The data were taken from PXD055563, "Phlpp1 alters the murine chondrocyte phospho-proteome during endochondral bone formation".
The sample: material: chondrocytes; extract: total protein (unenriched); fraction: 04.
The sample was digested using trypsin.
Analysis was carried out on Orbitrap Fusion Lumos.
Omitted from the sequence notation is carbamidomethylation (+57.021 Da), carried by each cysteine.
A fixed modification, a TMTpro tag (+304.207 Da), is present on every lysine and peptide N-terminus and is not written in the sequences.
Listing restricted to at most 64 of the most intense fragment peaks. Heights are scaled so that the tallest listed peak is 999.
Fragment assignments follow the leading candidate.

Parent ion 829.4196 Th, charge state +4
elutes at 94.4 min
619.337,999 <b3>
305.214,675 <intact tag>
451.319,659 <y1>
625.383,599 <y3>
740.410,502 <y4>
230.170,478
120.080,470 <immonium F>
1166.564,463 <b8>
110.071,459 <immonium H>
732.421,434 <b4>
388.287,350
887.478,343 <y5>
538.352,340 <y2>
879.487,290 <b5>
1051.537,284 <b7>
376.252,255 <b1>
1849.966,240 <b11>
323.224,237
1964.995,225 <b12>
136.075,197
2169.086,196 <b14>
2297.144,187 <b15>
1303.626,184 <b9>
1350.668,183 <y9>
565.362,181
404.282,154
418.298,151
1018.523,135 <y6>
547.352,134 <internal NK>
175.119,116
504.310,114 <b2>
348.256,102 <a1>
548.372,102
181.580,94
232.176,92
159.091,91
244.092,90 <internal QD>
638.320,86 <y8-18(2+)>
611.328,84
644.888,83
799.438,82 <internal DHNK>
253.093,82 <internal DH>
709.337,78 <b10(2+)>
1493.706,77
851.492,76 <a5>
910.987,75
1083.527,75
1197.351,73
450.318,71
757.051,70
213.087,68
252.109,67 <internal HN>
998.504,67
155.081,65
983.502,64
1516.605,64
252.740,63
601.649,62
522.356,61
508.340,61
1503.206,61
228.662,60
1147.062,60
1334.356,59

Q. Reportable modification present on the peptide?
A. Yes, namely deamidation on N12.

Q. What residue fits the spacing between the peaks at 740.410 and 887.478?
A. Between the peaks lies a gap of 147.068, matching phenylalanine (F), for which the residue mass is 147.068.

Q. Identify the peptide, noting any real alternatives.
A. AQDLFGDDHNKN[+0.9840]GFQMFDSSK
Match probability: 98%

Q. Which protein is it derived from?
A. Melanotransferrin (Meltf, Q9R0R1), residues 645 to 665.

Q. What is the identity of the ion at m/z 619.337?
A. At m/z 619.337 the ion is b3, which denotes the first 3 residues (AQD), charge 1+.

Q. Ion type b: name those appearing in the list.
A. b1, b2, b3, b4, b5, b7, b8, b9, b10, b11, b12, b14 and b15.